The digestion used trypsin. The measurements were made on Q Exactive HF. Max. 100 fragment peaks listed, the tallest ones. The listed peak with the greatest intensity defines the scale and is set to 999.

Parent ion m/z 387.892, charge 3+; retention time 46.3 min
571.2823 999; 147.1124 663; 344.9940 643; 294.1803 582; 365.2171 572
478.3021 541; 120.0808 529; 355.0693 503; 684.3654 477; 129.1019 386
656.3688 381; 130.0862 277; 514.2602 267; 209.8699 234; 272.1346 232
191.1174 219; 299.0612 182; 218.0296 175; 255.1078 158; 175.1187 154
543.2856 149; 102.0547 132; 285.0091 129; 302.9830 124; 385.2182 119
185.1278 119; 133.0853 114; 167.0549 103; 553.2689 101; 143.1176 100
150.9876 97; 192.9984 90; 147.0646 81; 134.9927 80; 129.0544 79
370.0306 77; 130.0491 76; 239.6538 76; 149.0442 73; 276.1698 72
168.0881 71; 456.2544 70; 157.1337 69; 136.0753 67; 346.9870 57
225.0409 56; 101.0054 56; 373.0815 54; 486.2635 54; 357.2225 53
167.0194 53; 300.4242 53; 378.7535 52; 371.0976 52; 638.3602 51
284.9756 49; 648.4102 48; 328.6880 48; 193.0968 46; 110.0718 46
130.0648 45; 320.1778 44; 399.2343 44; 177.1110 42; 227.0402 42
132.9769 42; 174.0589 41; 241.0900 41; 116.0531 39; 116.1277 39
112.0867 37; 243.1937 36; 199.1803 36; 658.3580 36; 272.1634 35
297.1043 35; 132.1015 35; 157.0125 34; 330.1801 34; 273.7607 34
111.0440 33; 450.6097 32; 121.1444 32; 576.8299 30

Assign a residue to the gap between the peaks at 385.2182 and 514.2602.
The separation is 129.0420, consistent with glutamate (E) at residue mass 129.0426.

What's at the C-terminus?
K = lysine.

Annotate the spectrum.
y1 +K: 147.1124
y2 +F: 294.1803
y3 +A: 365.2171
y4 +L: 478.3021
y4 2+: 239.6538
y6 +GL: 648.4102
b2 +DR: 272.1346
b3 +L: 385.2182
b4 +E: 514.2602
b5 +G: 571.2823
b6 +L: 684.3654
y1-H2O: 129.1019
y1-NH3: 130.0862
y2-H2O: 276.1698
b2-NH3: 255.1078
b5-H2O: 553.2689
a3: 357.2225
a4: 486.2635
a5: 543.2856
a6: 656.3688
internal LA-CO: 157.1337
internal LA: 185.1278
internal RLE: 399.2343
internal RLEG: 456.2544
immonium E: 102.0547
immonium R-NH3: 112.0867
immonium F: 120.0808

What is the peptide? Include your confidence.
DRLEGLLAFK (very strong)

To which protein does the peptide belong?
Methylglutaconyl-CoA hydratase, mitochondrial (Auh, Q9JLZ3), residues 295 to 304.